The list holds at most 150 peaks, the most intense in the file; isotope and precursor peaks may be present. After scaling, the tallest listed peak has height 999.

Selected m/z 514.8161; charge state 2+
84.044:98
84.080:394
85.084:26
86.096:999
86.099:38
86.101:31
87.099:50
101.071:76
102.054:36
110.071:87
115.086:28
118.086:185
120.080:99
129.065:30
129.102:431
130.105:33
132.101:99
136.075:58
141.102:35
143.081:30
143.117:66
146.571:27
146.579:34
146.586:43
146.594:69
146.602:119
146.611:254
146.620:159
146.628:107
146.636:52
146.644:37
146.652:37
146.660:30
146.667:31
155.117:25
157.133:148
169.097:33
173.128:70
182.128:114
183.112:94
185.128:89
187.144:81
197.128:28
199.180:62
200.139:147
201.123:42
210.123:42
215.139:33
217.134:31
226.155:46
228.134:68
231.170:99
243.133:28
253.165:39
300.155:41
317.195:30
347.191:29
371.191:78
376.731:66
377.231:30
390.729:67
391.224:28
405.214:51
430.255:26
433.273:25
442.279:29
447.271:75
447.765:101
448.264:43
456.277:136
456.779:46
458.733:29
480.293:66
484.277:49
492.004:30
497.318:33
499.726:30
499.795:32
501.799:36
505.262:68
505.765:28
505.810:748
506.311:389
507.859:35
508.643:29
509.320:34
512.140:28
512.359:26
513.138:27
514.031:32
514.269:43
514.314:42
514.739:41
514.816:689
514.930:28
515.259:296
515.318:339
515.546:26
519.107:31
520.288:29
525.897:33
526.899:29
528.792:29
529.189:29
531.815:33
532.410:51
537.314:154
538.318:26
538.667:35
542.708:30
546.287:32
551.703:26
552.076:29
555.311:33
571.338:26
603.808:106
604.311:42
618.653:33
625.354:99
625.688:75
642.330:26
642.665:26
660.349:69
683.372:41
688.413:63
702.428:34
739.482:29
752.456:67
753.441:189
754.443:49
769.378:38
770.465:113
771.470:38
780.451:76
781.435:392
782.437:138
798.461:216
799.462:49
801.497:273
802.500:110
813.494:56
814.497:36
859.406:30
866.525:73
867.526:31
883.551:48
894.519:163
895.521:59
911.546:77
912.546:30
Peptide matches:
  QVIRGPFLV (98%)
Mods: none
Elemental formula: C49H81N13O11
Theoretical neutral mass: 1027.6179 Da
Mass error: -0.2 ppm
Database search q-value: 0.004
Source protein: PDZ and LIM domain protein 5 (PDLIM5, Q96HC4)
Residues: 425-433
Neutral mass: 1027.618 Da
Peak identities: 86.096: L/I immonium | 505.810: prec-H2O++ | 514.816: prec++ | 781.435: b7-NH3+ | 506.311: prec-H2O++ M+1 | 515.318: prec++ M+1 | 801.497: y7+ | 798.461: b7+ | 118.086: y1+ | 894.519: b8-NH3+ | 537.314: b5-NH3+ | 200.139: a2+ | 782.437: b7-NH3+ M+1 | 456.277: b8++ | 770.465: a7+ | 802.500: y7+ M+1 | 447.765: b8-NH3++ | 231.170: y2+ | 120.080: F immonium | 84.044: Q-NH3 immonium | 911.546: b8+ | 780.451: b7-H2O+ | 101.071: a1+ | 447.271: b8-H2O++ | 228.134: b2+ | 390.729: b7-H2O++ | 480.293: b4-NH3+ | 688.413: y6+ | 895.521: b8-NH3+ M+1 | 87.099: L/I immonium M+1 | 799.462: b7+ M+1 | 883.551: a8+ | 456.779: b8++ M+1 | 448.264: b8-NH3++ M+1 | 210.123: b2-H2O+ | 771.470: a7+ M+1 | 497.318: b4+ | 317.195: b6-H2O++ | 912.546: b8+ M+1 | 391.224: b7-NH3++ | 538.318: b5-NH3+ M+1

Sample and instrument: Species sampled: Homo sapiens. The sample: run type: fraction series; strain: SK-N-MC expressing HLA-A*02:01; material: cells; health: Ewing sarcoma; treatment: interferon gamma; dose: 100 IU/mL; time: 24 h; extract: HLA class I peptides (bb7.2 immunoprecipitation); fraction: 8. The peptides went into the measurement without being digested by a protease. Measured on Orbitrap Fusion (HCD).